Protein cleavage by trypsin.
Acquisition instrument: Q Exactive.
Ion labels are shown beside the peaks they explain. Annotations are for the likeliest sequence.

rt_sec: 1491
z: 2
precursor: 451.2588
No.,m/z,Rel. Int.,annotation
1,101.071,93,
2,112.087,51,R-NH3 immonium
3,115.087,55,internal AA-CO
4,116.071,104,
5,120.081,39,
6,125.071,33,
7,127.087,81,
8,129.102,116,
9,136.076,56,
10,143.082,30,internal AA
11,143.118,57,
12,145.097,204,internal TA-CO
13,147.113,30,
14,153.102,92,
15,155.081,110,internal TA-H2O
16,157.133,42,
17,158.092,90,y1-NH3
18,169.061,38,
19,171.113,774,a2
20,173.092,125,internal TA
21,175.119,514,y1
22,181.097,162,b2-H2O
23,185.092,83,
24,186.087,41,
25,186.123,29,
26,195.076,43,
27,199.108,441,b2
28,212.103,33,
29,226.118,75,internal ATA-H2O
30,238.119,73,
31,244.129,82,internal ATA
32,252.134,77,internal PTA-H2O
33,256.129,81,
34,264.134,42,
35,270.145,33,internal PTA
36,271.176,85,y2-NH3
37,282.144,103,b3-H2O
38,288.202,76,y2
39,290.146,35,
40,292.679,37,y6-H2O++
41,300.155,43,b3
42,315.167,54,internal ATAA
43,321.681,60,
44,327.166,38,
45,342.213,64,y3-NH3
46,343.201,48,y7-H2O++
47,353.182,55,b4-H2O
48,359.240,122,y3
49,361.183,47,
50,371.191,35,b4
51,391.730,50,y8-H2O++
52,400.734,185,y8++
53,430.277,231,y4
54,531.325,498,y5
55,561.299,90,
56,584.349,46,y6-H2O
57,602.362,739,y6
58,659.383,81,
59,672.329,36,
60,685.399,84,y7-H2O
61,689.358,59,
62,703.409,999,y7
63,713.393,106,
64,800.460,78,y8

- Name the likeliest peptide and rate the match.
  TPTATAAIR - 0.99